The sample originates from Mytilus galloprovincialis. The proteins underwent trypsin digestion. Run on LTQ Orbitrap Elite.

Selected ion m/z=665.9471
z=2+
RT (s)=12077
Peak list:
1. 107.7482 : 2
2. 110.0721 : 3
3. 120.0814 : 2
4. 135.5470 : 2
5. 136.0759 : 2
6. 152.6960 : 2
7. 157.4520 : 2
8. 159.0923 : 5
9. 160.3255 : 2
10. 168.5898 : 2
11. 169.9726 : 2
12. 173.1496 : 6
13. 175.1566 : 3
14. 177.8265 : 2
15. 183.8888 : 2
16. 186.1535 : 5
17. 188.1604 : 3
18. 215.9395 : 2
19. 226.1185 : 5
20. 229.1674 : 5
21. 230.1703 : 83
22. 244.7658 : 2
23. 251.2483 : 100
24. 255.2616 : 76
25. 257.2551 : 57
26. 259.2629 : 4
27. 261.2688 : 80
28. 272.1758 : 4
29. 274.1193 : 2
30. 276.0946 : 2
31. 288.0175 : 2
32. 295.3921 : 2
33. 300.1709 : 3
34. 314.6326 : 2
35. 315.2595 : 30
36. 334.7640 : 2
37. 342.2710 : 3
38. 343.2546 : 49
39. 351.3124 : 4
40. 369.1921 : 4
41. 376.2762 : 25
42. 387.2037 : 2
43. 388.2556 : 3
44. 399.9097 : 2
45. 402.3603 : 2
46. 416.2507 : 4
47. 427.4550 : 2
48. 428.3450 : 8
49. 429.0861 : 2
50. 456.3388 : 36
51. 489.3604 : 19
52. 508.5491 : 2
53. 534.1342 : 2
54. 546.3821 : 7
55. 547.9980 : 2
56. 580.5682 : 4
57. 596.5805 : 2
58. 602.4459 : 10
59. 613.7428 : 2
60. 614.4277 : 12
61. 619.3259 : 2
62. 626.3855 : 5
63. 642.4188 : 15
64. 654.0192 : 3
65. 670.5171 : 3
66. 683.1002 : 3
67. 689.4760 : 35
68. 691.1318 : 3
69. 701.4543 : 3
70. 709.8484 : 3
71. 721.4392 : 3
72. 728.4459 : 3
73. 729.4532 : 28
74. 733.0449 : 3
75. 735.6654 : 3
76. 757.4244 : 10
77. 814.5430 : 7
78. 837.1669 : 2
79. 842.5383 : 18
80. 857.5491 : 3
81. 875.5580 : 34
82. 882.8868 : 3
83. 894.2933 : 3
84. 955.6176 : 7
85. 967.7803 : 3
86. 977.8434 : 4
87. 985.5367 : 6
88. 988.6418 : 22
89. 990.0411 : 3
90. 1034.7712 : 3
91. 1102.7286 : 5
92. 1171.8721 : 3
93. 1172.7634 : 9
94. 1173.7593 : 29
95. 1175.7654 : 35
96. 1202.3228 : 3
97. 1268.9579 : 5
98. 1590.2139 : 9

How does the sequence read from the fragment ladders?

Precursor: m/z 665.9471; charge: 2+; neutral mass: 1329.880 Da.

From the C-terminus, the y series, with water plus one proton (19.018) as its origin:
y1 376.2762: +357.2584 = K(+229.16)
y2 489.3604: +113.0842 = L/I
y3 602.4459: +113.0855 = L/I
y4 689.4760: +87.0301 = S
y5 875.5580: +186.0820 = W
y6 988.6418: +113.0838 = L/I
Remaining mass between the last y ion and MH+: 342.25 = L/I with the terminal +229.16

In the b series, reading runs from the N-terminus and begins at a proton (1.007):
b1 343.2546: +342.2473 = L/I with the terminal +229.16
b2 456.3388: +113.0842 = L/I
b3 642.4188: +186.0800 = W
b4 729.4532: +87.0344 = S
b5 842.5383: +113.0851 = L/I
b6 955.6176: +113.0793 = L/I
From the end of the b ladder to the whole peptide (MH+, less water): 357.26 = K(+229.16)

The spectrum is assigned to [+229.1629]-LLWSLLK[+229.1629], calculated mass 1329.879 Da. Telling L from I takes more than these masses.

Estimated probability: 0.98
Annotation:
- 159.0923: W immonium
- 230.1703: tag ion
- 315.2595: a1
- 343.2546: b1
- 369.1921: internal-LWS-H2O
- 376.2762: y1
- 387.2037: internal-LWS
- 428.3450: a2
- 456.3388: b2
- 489.3604: y2
- 602.4459: y3
- 614.4277: a3
- 642.4188: b3
- 689.4760: y4
- 701.4543: a4
- 729.4532: b4
- 814.5430: a5
- 842.5383: b5
- 857.5491: y5-H2O
- 875.5580: y5
- 955.6176: b6
- 988.6418: y6